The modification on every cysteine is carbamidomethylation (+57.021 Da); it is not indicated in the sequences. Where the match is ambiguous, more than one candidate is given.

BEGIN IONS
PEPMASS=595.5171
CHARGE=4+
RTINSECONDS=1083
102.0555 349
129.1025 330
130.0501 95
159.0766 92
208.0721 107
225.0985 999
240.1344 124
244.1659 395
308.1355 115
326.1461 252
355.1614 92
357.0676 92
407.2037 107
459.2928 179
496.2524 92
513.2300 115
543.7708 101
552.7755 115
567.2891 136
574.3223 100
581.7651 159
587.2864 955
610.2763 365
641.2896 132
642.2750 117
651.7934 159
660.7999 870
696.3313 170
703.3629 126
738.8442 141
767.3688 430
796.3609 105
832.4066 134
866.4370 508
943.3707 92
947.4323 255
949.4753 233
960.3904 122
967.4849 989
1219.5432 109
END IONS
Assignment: QKSDAEEDGVTGSQDEEDSKPK (very high)
Elemental formula: C94H151N27O45 | Calculated mass: 2378.0357 Da | Error: +1.5 ppm | Bonds covered: 12 of 21 | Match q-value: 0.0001 | Protein: Calnexin (Canx, P35564) | Species: Mus musculus | Observed mass: 2378.039 Da
Matched peaks: 244.1659 y2 +PK, 459.2928 y4 +SK, 574.3223 y5 +D, 703.3629 y6 +E, 832.4066 y7 +E, 947.4323 y8 +D, 581.7651 y10 2+ +SQ, 1219.5432 y11 +G, 610.2763 y11 2+, 660.7999 y12 2+ +T, 738.8442 y14 2+ +GV, 796.3609 y15 2+ +D, 960.3904 b9, 129.1025 y1-H2O, 651.7934 y12-H2O 2+, 240.1344 b2-NH3, 513.2300 b5-NH3, 641.2896 b6-H2O, 642.2750 b6-NH3, 943.3707 b9-NH3, 102.0555 imm. E
Probably co-isolated: SHTVAEASYAR [z=2] - 225.0985 b2, 326.1461 b3, 496.2524 b5, 567.2891 y5, 696.3313 b7, 767.3688 y7, 866.4370 y8, 967.4849 y9

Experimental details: The biological source of the sample is Mus musculus. Sample conditions: strain: T. gondii ME49 expressing GFP and luciferase; material: bone marrow-derived dendritic cells; treatment: Toxoplasma gondii infection; time: 2 h post-infection. Digestion: trypsin. Which instrument and fragmentation? Q Exactive HF and HCD.